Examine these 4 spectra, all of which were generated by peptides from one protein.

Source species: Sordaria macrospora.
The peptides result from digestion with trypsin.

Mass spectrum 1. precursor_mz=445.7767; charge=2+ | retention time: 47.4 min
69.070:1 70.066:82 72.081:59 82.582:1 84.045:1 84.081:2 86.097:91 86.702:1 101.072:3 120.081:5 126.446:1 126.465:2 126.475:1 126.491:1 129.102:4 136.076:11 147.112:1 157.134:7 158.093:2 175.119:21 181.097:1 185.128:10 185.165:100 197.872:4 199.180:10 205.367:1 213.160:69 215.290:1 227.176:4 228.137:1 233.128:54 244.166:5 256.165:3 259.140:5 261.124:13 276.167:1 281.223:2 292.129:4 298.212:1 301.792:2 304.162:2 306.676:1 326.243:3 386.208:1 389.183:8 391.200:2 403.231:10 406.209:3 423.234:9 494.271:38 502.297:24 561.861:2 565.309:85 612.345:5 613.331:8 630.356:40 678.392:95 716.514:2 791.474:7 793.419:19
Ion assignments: Imm-V at 72.081; Imm-L/I at 86.097; Imm-F at 120.081; int IA-CO at 157.134; y1-NH3 at 158.093; y1 at 175.119; int IA at 185.128; a2 at 185.165; int LI-CO at 199.180; b2 at 213.160; int LI at 227.176; int IAA at 256.165; y2-NH3 at 259.140; y2 at 276.167; int LIA at 298.212; b3 at 326.243; int AAFT at 391.200; int IAAF at 403.231; y3-NH3 at 406.209; y3 at 423.234; y4 at 494.271; y5 at 565.309; y6 at 678.392; y7 at 791.474
Sequences that fit:
  VLIAAFTR (confidence 0.99)

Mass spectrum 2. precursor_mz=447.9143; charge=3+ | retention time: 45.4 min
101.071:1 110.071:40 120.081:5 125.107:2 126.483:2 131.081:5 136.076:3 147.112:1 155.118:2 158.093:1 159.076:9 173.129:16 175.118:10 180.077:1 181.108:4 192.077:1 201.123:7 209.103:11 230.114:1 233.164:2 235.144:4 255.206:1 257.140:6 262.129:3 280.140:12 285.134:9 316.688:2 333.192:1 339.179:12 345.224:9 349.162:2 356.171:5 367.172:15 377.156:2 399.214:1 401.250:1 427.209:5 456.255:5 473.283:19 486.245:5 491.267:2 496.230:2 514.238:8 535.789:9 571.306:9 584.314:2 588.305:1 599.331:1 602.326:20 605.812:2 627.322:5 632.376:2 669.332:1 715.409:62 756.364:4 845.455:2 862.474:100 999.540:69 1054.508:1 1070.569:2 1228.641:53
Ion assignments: Imm-Q at 101.071; Imm-H at 110.071; Imm-F at 120.081; int SA-CO at 131.081; y1-NH3 at 158.093; int SA at 159.076; a2 at 173.129; y1 at 175.118; int AH-CO at 181.108; b2 at 201.123; int AH at 209.103; int SAA at 230.114; int HF-CO at 257.140; int AAH at 280.140; int HF at 285.134; y3 at 345.224; int AHF at 356.171; int SAAH at 367.172; int AAHF at 427.209; y4-NH3 at 456.255; y4 at 473.283; y8-H2O²⁺ at 491.267; y9²⁺ at 535.789; y10²⁺ at 571.306; b11²⁺ at 584.314; a6 at 599.331; y5 at 602.326; y11-H2O²⁺ at 605.812; b6 at 627.322; y6 at 715.409; y7-NH3 at 845.455; y7 at 862.474; y8 at 999.540; y9 at 1070.569; y11 at 1228.641
Sequences that fit:
  LSAAHFLEQGLR (confidence 0.99)

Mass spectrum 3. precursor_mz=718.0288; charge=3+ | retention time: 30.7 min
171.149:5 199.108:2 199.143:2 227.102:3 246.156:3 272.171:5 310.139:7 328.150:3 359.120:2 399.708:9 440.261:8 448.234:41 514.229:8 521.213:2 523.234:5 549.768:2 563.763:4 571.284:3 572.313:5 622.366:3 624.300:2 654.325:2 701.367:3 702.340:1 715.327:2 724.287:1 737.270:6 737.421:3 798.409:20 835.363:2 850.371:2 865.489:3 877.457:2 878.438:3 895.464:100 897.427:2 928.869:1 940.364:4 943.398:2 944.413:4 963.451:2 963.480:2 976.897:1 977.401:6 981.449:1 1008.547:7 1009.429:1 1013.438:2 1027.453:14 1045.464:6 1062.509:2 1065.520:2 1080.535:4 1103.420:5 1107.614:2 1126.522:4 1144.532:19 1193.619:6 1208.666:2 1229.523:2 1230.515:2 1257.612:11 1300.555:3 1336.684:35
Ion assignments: int PE-CO at 199.108; int PE at 227.102; y2 at 272.171; int PET-H2O at 310.139; int PET at 328.150; y7²⁺ at 399.708; y8²⁺ at 448.234; b9-H2O²⁺ at 514.229; b9²⁺ at 523.234; b10-H2O²⁺ at 563.763; b5 at 571.284; y5 at 572.313; int PPETAQ at 624.300; b6-CH4SO at 654.325; y7 at 798.409; y8-H2O at 877.457; y8-NH3 at 878.438; y8 at 895.464; b8 at 944.413; y9 at 1008.547; b9-H2O at 1027.453; b9 at 1045.464; b10-CH4SO at 1080.535; y10 at 1107.614; b10-H2O at 1126.522; b10 at 1144.532; b11-CH4SO at 1193.619; y11 at 1208.666; b11 at 1257.612
Sequences that fit:
  KAQQDM(ox)PETVIPPETAQPR (confidence 0.99)

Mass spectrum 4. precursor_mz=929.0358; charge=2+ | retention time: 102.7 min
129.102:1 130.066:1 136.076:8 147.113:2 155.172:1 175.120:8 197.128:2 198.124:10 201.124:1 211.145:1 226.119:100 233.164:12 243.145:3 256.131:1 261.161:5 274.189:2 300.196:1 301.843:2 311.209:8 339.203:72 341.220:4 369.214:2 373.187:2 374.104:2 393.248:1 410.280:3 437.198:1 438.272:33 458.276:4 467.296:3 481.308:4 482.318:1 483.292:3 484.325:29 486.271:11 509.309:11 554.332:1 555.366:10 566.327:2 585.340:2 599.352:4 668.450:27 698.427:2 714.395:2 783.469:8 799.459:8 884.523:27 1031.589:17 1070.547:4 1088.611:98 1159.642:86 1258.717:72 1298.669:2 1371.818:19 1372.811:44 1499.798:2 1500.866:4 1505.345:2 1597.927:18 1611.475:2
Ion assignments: y1 at 175.120; int PQ-CO at 198.124; int PI at 211.145; int PQ at 226.119; a2 at 233.164; b2-H2O at 243.145; b2 at 261.161; y2 at 274.189; int PQI at 339.203; int QIV at 341.220; int FPQ at 373.187; int PQIV at 438.272; a4 at 458.276; y4-NH3 at 467.296; y4 at 484.325; b4 at 486.271; int PQIVA at 509.309; y5 at 555.366; int PQIVAG at 566.327; b5 at 599.352; y6 at 668.450; b6 at 698.427; y7 at 783.469; y8 at 884.523; y9 at 1031.589; y10 at 1088.611; y11 at 1159.642; y12 at 1258.717; y13 at 1371.818
Sequences that fit:
  IFPQIVAGFTDLAPIVR (confidence 0.99)

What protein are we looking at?
Protein kinase domain-containing protein (SMACR_07848, A0A8S8ZTK9).

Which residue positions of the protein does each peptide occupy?
LSAAHFLEQGLR (255-266), IFPQIVAGFTDLAPIVR (392-408), VLIAAFTR (469-476), KAQQDMPETVIPPETAQPR (541-559).

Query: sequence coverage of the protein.
56 of 808 residues; coverage 7%.